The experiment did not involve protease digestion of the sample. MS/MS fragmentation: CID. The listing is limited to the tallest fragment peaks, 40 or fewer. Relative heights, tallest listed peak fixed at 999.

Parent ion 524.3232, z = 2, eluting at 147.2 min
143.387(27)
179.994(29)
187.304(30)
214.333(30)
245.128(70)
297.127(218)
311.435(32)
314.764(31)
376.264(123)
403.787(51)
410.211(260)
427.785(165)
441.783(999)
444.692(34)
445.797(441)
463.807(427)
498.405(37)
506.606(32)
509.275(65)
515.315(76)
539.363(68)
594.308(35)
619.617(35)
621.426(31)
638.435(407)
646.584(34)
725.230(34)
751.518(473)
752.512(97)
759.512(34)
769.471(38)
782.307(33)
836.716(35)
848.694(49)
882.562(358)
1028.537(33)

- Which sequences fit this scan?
  GRVLLVLMF (99%)

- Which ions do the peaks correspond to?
  b8²⁺ at 441.78, b7 at 751.52, b6 at 638.44, b8 at 882.56, y3 at 410.21, y2 at 297.13, b7²⁺ at 376.26, precursor-H2O²⁺ at 515.32, b5 at 539.36, y4 at 509.28

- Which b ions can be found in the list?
  b5, b6, b7 and b8.

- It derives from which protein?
  Surfeit locus protein 4 (SURF4, O15260), residues 161 to 169.